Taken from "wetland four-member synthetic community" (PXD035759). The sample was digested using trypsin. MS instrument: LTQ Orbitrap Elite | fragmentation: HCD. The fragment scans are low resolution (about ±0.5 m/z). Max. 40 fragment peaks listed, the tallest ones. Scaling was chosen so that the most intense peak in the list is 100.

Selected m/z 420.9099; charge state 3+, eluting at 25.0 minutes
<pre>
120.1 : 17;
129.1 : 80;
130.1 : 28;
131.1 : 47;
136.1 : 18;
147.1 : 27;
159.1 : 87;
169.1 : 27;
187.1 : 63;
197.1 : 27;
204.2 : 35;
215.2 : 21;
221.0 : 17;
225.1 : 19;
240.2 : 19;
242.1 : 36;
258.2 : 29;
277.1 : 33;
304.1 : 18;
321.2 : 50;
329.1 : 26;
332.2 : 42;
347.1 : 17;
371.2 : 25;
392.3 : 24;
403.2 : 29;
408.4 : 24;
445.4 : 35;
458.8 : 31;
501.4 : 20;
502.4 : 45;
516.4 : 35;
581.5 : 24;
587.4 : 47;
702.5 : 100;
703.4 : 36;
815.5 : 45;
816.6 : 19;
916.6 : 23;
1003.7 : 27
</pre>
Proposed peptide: VSASTLDAALKGK - 99%
Mods: none
Theoretical neutral mass: 1259.7085 Da
Mass error: -0.5 ppm
Intensity explained: 66%
Bonds covered: 12 of 12
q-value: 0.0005
Protein match: Large ribosomal subunit protein uL18 (rplR, B8I7Z5)
Location: 54-66
Organism: Ruminiclostridium cellulolyticum
Measured neutral mass: 1259.708 Da
Order taken from the database: none
Peak annotations:
<pre>
120.1 : 17 ?;
129.1 : 80 y1-H2O;
130.1 : 28 ?;
131.1 : 47 ?;
136.1 : 18 ?;
147.1 : 27 y1;
159.1 : 87 a2;
169.1 : 27 b2-H2O;
187.1 : 63 b2;
197.1 : 27 ?;
204.2 : 35 y2;
215.2 : 21 ?;
221.0 : 17 ?;
225.1 : 19 ?;
240.2 : 19 b3-H2O;
242.1 : 36 ?;
258.2 : 29 b3;
277.1 : 33 ?;
304.1 : 18 ?;
321.2 : 50 ?;
329.1 : 26 ?;
332.2 : 42 y3;
347.1 : 17 ?;
371.2 : 25 ?;
392.3 : 24 ?;
403.2 : 29 ?;
408.4 : 24 y8++;
445.4 : 35 y4;
458.8 : 31 y9++;
501.4 : 20 ?;
502.4 : 45 y10++;
516.4 : 35 y5;
581.5 : 24 y12++;
587.4 : 47 y6;
702.5 : 100 y7;
703.4 : 36 y7 iso1;
815.5 : 45 y8;
816.6 : 19 y8 iso1;
916.6 : 23 y9;
1003.7 : 27 y10
</pre>